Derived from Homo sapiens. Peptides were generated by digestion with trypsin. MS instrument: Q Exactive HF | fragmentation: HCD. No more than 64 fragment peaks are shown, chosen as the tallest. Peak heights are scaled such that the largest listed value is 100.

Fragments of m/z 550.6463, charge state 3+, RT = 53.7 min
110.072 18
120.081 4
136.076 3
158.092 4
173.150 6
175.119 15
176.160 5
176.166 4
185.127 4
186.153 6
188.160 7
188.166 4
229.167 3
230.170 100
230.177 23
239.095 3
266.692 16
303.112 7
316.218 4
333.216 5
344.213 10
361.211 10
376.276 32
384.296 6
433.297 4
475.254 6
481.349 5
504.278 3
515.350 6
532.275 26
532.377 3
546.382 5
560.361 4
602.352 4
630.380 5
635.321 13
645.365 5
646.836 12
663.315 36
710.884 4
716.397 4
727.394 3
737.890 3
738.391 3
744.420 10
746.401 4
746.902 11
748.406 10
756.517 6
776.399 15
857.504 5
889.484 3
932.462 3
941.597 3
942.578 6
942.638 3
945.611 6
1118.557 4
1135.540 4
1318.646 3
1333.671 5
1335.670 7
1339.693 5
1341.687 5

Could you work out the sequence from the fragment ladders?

The precursor at m/z 550.6463, charge 3+, has a neutral mass of 1648.917 Da.

With a proton (1.007) as the starting point, the b ladder from the N-terminus reads:
b1 361.211: +360.204 = M with the terminal +229.16
b2 475.254: +114.043 = N
b3 532.275: +57.021 = G
b4 663.315: +131.040 = M
b5 776.399: +113.084 = L/I
b6 889.484: +113.085 = L/I
b8 1118.557: +229.073 = a gap (could be D + N, in either order)
Last b -> MH+ - H2O (whole peptide): 513.36 = a gap (could be K(+229.16) + R, in either order)

Result: [+229.1629]-MNGMLL[gap 229.073][gap 513.36], incomplete where a mass is shown. Any L could be I.

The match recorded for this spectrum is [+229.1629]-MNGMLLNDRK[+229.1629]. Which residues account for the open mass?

Gap 229.073 -> ND (229.070)
Gap 513.36 -> RK[+229.1629] (513.359)
Whole peptide: calculated 1648.916 Da, measured 1648.917.

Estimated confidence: 99%
Matched peaks: 230.170 whole tag; 663.315 b4; 376.276 y1; 532.275 b3; 266.692 y2^2; 776.399 b5; 635.321 a4; 744.420 y4-NH3; 361.211 b1; 748.406 a5; 303.112 internal NGM; 515.350 y2-NH3; 475.254 b2; 630.380 y3-NH3; 645.365 y9^2; 857.504 y5-NH3; 333.216 a1; 1118.557 b8; 504.278 a3; 889.484 b6; 532.377 y2